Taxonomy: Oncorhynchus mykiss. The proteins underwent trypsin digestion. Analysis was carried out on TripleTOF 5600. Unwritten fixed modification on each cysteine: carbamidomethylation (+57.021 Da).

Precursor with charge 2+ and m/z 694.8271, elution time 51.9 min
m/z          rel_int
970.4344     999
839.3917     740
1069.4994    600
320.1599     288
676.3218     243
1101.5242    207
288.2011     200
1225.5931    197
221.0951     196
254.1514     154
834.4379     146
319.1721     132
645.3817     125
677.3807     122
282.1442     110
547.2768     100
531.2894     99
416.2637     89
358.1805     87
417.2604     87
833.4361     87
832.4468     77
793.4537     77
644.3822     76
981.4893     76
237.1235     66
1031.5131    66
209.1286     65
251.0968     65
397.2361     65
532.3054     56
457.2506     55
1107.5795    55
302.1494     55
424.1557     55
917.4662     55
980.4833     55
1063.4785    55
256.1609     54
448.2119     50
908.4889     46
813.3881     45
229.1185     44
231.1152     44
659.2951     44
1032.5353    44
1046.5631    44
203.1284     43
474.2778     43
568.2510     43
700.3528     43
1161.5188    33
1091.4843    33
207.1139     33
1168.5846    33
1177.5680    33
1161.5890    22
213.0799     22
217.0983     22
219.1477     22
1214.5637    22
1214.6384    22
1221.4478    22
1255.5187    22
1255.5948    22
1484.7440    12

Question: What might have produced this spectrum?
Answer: YGVVMYEVESGR
Confidence: confident

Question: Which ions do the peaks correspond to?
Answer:
221.0951	b2
229.1185	internal-EV
231.1152	internal-VM
302.1494	b3-H2O
319.1721	y3
320.1599	b3
424.1557	internal-MYE
448.2119	y4
547.2768	y5
659.2951	y6-NH3
676.3218	y6
839.3917	y7
970.4344	y8
1069.4994	y9
1168.5846	y10
1214.5637	b11
1225.5931	y11